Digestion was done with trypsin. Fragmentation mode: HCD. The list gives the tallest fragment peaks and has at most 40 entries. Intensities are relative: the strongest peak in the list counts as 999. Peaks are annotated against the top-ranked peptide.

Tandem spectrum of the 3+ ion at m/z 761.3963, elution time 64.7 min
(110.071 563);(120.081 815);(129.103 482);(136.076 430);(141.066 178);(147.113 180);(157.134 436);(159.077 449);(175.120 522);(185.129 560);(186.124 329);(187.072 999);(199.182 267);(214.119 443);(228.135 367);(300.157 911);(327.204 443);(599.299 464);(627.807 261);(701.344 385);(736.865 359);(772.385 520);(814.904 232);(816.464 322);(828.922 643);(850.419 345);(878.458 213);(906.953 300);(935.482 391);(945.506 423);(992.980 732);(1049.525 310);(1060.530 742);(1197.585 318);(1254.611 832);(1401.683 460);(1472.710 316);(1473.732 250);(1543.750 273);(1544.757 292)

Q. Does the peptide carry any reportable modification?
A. The answer is no.

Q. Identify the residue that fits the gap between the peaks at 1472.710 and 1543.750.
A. A residue mass of 71.037, that of alanine (A), matches the observed gap of 71.040.

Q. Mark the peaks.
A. 187.072: b2 | 300.157: b3 | 1254.611: y11 | 120.081: imm. F | 1060.530: y9 | 828.922: y15++ | 110.071: imm. H | 185.129: int(LA) | 175.120: y1 | 772.385: y14++ | 599.299: y10++ | 1401.683: y12 | 159.077: a2 | 214.119: int(NV) | 327.204: int(LNV) | 157.134: int(LA-CO) | 945.506: y8 | 935.482: y17++ | 701.344: y12++ | 228.135: int(LN) | 736.865: y13++ | 186.124: int(NV-CO) | 816.464: y7 | 1197.585: y10 | 1472.710: y13 | 1544.757: y14 isotope | 1543.750: y14 | 627.807: y11++ | 878.458: y16++

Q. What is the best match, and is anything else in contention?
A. GELLNVLAAFGHDETINEAIR
Estimated probability: 99%

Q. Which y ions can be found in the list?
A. y1, y7, y8, y9, y10, y11, y12, y13, y14, y15, y16 and y17.

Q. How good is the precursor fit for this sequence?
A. That is an error of -1.4 ppm, since the calculated m/z is 761.3974.

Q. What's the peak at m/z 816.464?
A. At m/z 816.464: y7, corresponding to the last 7 residues (TINEAIR), charge 1+.

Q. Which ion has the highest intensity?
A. m/z 187.072 corresponds to b2, i.e. the first 2 residues (GE), charge 1+.